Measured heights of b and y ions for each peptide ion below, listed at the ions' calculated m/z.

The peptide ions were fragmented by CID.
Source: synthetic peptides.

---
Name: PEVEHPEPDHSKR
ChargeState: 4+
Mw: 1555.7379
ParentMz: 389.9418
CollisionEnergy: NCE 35
peaks:
  175.119: 15  # y1
  195.627: 5  # y3++
  214.782: 2  # y5+++
  227.103: 17  # b2
  264.156: 26  # y4++
  296.640: 17  # b5++
  303.214: 5  # y2
  321.670: 2  # y5++
  322.498: 100  # y8+++
  326.171: 5  # b3
  345.166: 2  # b6++
  368.184: 7  # y9+++
  370.196: 28  # y6++
  390.246: 1  # y3
  409.688: 12  # b7++
  411.199: 2  # y10+++
  418.851: 4  # b11+++
  434.717: 4  # y7++
  444.221: 22  # y11+++
  455.214: 9  # b4
  458.214: 1  # b8++
  461.549: 7  # b12+++
  483.244: 29  # y8++
  487.236: 20  # y12+++
  515.727: 35  # b9++
  527.305: 2  # y4
  551.773: 2  # y9++
  584.257: 2  # b10++
  592.273: 26  # b5
  616.294: 2  # y10++
  739.385: 4  # y6
  818.368: 1  # b7

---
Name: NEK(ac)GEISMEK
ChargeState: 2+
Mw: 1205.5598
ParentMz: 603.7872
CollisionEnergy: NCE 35
peaks:
  244.093: 10  # b2
  276.155: 4  # y2
  300.635: 1  # b5++
  357.177: 2  # b6++
  397.192: 6  # y7++
  407.196: 8  # y3
  414.198: 42  # b3
  471.220: 3  # b4
  482.244: 19  # y8++
  494.228: 36  # y4
  530.734: 1  # b9++
  546.766: 11  # y9++
  607.312: 2  # y5
  713.346: 11  # b6
  736.355: 8  # y6
  793.376: 100  # y7
  800.378: 4  # b7
  931.419: 2  # b8
  963.482: 60  # y8
  1060.462: 12  # b9

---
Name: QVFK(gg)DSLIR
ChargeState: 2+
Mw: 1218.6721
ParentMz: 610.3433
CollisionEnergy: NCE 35
peaks:
  175.119: 12  # y1
  228.134: 7  # b2
  244.663: 1  # y4++
  288.203: 21  # y2
  366.687: 1  # b5++
  375.203: 7  # b3
  401.287: 11  # y3
  410.203: 1  # b6++
  423.246: 25  # y6++
  466.745: 2  # b7++
  488.319: 44  # y4
  496.780: 100  # y7++
  523.287: 3  # b8++
  546.314: 10  # y8++
  603.346: 66  # y5
  617.341: 3  # b4
  732.367: 7  # b5
  819.400: 4  # b6
  845.484: 16  # y6
  932.484: 5  # b7
  992.552: 30  # y7
  1045.568: 8  # b8
  1091.621: 27  # y8

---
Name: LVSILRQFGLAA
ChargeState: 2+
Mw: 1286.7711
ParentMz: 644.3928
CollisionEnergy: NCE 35
peaks:
  213.160: 4  # b2
  274.176: 2  # y3
  300.192: 2  # b3
  331.198: 8  # y4
  413.276: 2  # b4
  478.266: 7  # y5
  479.298: 3  # b8++
  494.801: 2  # y9++
  507.808: 16  # b9++
  526.360: 9  # b5
  538.317: 15  # y10++
  564.350: 98  # b10++
  587.851: 4  # y11++
  599.869: 100  # b11++
  606.325: 6  # y6
  682.461: 10  # b6
  762.426: 17  # y7
  810.520: 12  # b7
  875.510: 15  # y8
  957.588: 33  # b8
  988.594: 4  # y9
  1014.609: 15  # b9
  1075.626: 20  # y10
  1127.693: 28  # b10

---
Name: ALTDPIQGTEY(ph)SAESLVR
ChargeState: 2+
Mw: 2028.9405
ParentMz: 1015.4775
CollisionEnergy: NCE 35
peaks:
  387.271: 4  # y3
  401.203: 3  # b4
  474.303: 14  # y4
  498.256: 4  # b5
  567.247: 1  # y9++
  603.346: 6  # y5
  611.340: 12  # b6
  617.771: 5  # y10++
  646.282: 3  # y11++
  674.383: 8  # y6
  710.311: 6  # y12++
  739.398: 29  # b7
  761.415: 22  # y7
  766.853: 3  # y13++
  796.420: 10  # b8
  815.380: 100  # y14++
  872.893: 28  # y15++
  897.468: 9  # b9
  923.417: 31  # y16++
  979.959: 12  # y17++
  1004.445: 9  # y8
  1026.510: 6  # b10
  1133.487: 10  # y9
  1234.535: 18  # y10
  1269.540: 7  # b11
  1291.557: 59  # y11
  1356.572: 4  # b12
  1419.615: 5  # y12
  1427.609: 3  # b13
  1532.699: 5  # y13
  1556.652: 13  # b14
  1629.752: 19  # y14
  1643.684: 2  # b15
  1744.779: 4  # y15
  1756.768: 5  # b16
  1855.836: 10  # b17

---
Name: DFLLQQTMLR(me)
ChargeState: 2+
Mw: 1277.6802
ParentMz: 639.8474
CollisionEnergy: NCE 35
peaks:
  189.135: 4  # y1
  263.103: 28  # b2
  302.219: 13  # y2
  376.187: 57  # b3
  395.716: 3  # y6++
  433.259: 16  # y3
  452.258: 7  # y7++
  489.271: 39  # b4
  508.800: 42  # y8++
  534.307: 26  # y4
  582.334: 4  # y9++
  617.329: 22  # b5
  662.365: 46  # y5
  745.388: 14  # b6
  790.424: 100  # y6
  846.436: 11  # b7
  903.508: 55  # y7
  977.476: 11  # b8
  1016.592: 12  # y8
  1090.560: 17  # b9

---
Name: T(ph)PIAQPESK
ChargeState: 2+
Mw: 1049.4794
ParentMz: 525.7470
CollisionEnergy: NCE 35
peaks:
  234.145: 36  # y2
  279.074: 19  # b2
  294.653: 42  # y5++
  363.187: 2  # y3
  386.714: 14  # y7++
  392.158: 32  # b3
  435.240: 42  # y8++
  460.240: 100  # y4
  463.195: 18  # b4
  588.299: 34  # y5
  591.254: 46  # b5
  659.336: 87  # y6
  772.420: 57  # y7
  817.349: 10  # b7
  869.473: 37  # y8
  904.381: 2  # b8

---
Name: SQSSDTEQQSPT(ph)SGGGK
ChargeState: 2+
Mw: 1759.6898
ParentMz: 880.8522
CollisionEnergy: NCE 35
peaks:
  261.156: 2  # y3
  303.130: 2  # b3
  318.177: 20  # y4
  405.209: 18  # y5
  505.189: 15  # b5
  586.223: 21  # y6
  606.237: 2  # b6
  628.761: 1  # y12++
  683.276: 66  # y7
  729.791: 2  # y14++
  735.279: 13  # b7
  770.308: 100  # y8
  773.307: 44  # y15++
  837.336: 3  # y16++
  863.338: 72  # b8
  898.367: 3  # y9
  991.396: 47  # b9
  1026.425: 2  # y10
  1078.428: 45  # b10
  1155.468: 11  # y11
  1175.481: 3  # b11
  1256.516: 15  # y12
  1356.495: 3  # b12
  1371.542: 5  # y13
  1443.527: 4  # b13
  1458.574: 16  # y14
  1545.606: 13  # y15
  1557.570: 1  # b15
  1614.592: 3  # b16